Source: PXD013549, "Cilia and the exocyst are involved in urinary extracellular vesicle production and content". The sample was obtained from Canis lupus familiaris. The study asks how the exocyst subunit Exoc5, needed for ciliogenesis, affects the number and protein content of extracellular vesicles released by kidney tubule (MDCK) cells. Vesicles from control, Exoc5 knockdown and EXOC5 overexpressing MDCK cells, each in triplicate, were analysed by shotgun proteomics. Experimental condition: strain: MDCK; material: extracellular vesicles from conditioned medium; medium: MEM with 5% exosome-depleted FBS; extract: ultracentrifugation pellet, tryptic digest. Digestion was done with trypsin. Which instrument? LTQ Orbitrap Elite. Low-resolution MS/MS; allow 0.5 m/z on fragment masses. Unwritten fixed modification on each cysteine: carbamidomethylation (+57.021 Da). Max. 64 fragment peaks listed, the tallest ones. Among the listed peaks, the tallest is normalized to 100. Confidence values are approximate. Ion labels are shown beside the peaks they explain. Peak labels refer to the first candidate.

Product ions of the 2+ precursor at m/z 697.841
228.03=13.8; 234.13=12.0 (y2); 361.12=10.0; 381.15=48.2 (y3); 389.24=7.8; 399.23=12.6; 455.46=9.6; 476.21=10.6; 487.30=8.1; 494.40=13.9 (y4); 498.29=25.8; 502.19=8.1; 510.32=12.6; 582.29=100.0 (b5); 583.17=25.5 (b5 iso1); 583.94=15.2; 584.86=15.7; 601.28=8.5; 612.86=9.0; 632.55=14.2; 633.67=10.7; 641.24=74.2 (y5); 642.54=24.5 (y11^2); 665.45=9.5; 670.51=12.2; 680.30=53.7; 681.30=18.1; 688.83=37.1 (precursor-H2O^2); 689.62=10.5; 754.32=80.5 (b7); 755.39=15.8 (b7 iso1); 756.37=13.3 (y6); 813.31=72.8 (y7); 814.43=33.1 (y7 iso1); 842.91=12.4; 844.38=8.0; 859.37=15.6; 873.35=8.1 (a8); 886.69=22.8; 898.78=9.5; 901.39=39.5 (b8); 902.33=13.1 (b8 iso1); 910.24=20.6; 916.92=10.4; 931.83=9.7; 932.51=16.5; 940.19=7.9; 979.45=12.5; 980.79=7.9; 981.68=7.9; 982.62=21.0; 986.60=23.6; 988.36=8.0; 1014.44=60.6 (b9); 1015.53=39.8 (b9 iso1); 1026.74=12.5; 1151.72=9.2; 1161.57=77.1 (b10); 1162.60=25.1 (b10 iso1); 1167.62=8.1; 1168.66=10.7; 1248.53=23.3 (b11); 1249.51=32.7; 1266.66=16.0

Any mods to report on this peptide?
Modified: yes (cyclisation to pyroglutamate on the N-terminus).

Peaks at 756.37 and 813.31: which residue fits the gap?
The separation is 56.94, consistent with glycine (G) at residue mass 57.02.

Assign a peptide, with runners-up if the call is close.
(pyro)-QRAQDGDFIFSK
Confidence in the match: 99%
Alternatives: nothing close

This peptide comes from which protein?
Prostaglandin F2 receptor negative regulator (A0A8C0SDY0), residues 481 to 492; the same sequence is also encoded elsewhere (other genes: 3).

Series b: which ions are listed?
b5, b7, b8, b9, b10 and b11.

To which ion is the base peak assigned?
The peak at m/z 582.29 belongs to b5, i.e. the first 5 residues (QRAQD), charge 1+.